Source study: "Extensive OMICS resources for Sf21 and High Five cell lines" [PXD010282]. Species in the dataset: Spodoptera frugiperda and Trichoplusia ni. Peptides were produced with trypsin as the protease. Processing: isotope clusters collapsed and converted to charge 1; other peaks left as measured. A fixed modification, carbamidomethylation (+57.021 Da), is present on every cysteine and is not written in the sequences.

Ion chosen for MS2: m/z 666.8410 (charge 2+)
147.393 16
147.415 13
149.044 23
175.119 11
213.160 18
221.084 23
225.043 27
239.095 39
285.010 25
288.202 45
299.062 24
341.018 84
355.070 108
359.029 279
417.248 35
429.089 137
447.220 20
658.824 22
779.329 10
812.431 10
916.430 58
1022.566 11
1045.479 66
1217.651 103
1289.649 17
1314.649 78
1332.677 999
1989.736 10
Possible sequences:
1) DTLRDTVDELR (90%)
Modifications: none; Elemental formula: C54H93N17O22; Intensity explained: 57%; Residues the ladder does not order: T2-D8
Assigned peaks: 175.119 = y1 | 288.202 = y2 | 417.248 = y3 | 916.430 = b8 | 1045.479 = b9 | 1217.651 = y10 | 1332.677 = p